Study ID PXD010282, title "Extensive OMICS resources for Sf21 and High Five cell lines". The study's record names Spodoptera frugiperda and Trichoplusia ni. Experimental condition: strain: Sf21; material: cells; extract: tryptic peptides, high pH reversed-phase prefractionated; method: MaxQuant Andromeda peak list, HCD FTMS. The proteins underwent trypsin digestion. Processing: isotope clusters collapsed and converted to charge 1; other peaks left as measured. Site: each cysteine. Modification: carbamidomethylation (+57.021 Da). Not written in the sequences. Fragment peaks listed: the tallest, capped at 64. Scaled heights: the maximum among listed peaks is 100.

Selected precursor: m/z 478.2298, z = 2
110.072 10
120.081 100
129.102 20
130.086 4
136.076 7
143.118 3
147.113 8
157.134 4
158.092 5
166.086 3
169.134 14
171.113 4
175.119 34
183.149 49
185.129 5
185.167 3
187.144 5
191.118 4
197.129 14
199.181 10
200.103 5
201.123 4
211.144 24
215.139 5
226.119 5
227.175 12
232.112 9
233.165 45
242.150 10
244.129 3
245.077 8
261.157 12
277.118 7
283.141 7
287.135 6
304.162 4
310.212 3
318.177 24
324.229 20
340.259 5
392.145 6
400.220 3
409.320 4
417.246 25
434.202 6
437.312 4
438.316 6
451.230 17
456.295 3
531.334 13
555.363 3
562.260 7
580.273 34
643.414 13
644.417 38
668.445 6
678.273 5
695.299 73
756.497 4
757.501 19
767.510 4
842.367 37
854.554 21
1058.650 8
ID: LFDEFER (prob. 0.99)
Formula: C44H62N10O14 | Theoretical neutral mass: 954.4447 Da | Precursor error: +0.4 ppm | Bond coverage: 6 of 6 | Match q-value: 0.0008 | Residues the ladder does not order: none
Ions assigned: 120.081 is immonium F; 695.299 is y5; 233.165 is a2; 842.367 is y6; 175.119 is y1; 580.273 is y4; 451.230 is y3; 261.157 is b2; 245.077 is internal-DE; 562.260 is y4-18; 277.118 is internal-EF; 392.145 is internal-FDE; 287.135 is y2-17; 434.202 is y3-17; 158.092 is y1-17; 678.273 is y5-17; 304.162 is y2